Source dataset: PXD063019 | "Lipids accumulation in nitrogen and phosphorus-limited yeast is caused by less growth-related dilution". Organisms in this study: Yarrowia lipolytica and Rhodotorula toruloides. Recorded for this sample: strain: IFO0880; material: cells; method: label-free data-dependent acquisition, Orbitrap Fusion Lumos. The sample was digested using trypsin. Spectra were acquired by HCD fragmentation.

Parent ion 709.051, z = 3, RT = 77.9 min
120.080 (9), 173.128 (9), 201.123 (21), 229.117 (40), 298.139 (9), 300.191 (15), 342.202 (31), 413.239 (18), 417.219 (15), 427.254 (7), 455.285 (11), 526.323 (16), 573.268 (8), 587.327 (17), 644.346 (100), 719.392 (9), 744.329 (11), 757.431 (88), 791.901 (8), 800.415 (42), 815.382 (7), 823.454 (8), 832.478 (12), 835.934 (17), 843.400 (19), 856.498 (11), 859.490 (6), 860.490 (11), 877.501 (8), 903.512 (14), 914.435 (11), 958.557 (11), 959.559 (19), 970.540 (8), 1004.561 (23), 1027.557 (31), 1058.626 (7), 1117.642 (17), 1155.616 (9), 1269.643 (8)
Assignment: VEIIAPAEFQGNVIGGINQR
Confidence in the match: very high
Bond coverage: 11 of 19; Order taken from the database: V1-E2, P6-E8, F9-Q10, G11-N12, G16-I17, N18-R20
Ions assigned:
120.080 9 Imm-F
173.128 9 unknown
201.123 21 a2
229.117 40 b2
298.139 9 internal PAE
300.191 15 unknown
342.202 31 b3
413.239 18 unknown
417.219 15 y3
427.254 7 internal EIIA
455.285 11 b4
526.323 16 b5
573.268 8 internal PAEFQ
587.327 17 y5
644.346 100 y6
719.392 9 unknown
744.329 11 unknown
757.431 88 y7
791.901 8 y15-NH3++
800.415 42 y15++
815.382 7 unknown
823.454 8 b8
832.478 12 unknown
835.934 17 y16++
843.400 19 unknown
856.498 11 y8
859.490 6 unknown
860.490 11 unknown
877.501 8 unknown
903.512 14 unknown
914.435 11 unknown
958.557 11 unknown
959.559 19 unknown
970.540 8 unknown
1004.561 23 unknown
1027.557 31 y10
1058.626 7 unknown
1117.642 17 unknown
1155.616 9 unknown
1269.643 8 b12